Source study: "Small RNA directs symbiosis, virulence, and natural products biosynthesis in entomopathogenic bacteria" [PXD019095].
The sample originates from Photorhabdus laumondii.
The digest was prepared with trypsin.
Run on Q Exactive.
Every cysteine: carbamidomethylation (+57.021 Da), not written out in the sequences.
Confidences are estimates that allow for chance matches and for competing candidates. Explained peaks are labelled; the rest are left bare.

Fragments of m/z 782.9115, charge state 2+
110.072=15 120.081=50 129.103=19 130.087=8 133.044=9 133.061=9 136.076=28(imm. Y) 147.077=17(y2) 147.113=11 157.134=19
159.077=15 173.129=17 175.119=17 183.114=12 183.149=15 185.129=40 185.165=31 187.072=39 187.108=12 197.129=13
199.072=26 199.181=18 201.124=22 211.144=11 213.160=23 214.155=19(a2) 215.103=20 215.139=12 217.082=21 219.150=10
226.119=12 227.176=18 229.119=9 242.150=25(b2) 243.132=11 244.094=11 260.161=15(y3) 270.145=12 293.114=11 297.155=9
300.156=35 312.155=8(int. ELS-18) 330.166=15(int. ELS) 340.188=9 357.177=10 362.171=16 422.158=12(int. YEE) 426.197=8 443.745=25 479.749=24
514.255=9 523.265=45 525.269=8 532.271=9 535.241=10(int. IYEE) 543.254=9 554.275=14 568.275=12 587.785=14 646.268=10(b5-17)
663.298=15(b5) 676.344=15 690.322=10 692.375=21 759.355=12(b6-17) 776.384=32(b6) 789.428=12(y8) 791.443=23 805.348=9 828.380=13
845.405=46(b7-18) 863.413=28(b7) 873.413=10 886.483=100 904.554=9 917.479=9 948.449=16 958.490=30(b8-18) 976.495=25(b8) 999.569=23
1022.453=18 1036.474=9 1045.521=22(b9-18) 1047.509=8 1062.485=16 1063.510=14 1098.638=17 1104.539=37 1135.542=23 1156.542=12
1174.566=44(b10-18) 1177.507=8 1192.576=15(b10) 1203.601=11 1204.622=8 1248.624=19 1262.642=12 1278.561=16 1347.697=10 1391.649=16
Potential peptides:
- QIYEELSLSEILAG (confidence 0.99)
PTMs: none
Precursor error: +3.3 ppm
Explained intensity: 24%
Taxon: Photorhabdus laumondii